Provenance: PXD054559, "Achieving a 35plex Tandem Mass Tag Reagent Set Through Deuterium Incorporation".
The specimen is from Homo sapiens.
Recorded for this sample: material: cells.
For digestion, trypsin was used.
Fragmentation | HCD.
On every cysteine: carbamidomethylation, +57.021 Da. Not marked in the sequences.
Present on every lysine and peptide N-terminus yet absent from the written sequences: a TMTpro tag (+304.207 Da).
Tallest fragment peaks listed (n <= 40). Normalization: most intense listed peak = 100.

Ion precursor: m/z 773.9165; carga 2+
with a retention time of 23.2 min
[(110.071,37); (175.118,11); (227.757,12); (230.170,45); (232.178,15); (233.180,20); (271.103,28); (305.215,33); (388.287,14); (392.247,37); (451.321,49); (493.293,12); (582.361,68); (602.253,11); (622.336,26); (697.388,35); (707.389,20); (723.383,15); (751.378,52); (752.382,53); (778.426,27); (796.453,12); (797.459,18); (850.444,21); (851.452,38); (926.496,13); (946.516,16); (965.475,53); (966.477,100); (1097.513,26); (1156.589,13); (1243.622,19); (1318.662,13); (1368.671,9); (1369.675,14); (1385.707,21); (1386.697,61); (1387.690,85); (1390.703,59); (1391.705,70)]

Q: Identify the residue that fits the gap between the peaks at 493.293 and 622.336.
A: The separation is 129.043, consistent with glutamate (E) at residue mass 129.043.

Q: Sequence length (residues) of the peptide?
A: Its length is 8 residues.

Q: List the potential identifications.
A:
  STEEVDMK - very high

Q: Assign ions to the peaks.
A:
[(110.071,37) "?"; (175.118,11) "?"; (227.757,12) "?"; (230.170,45) "?"; (232.178,15) "?"; (233.180,20) "?"; (271.103,28) "?"; (305.215,33) "whole tag"; (388.287,14) "?"; (392.247,37) "b1"; (451.321,49) "y1"; (493.293,12) "b2"; (582.361,68) "y2"; (602.253,11) "?"; (622.336,26) "b3"; (697.388,35) "y3"; (707.389,20) "?"; (723.383,15) "a4"; (751.378,52) "b4"; (752.382,53) "?"; (778.426,27) "?"; (796.453,12) "y4"; (797.459,18) "?"; (850.444,21) "b5"; (851.452,38) "?"; (926.496,13) "?"; (946.516,16) "?"; (965.475,53) "b6"; (966.477,100) "?"; (1097.513,26) "?"; (1156.589,13) "?"; (1243.622,19) "?"; (1318.662,13) "?"; (1368.671,9) "?"; (1369.675,14) "?"; (1385.707,21) "?"; (1386.697,61) "?"; (1387.690,85) "?"; (1390.703,59) "?"; (1391.705,70) "?"]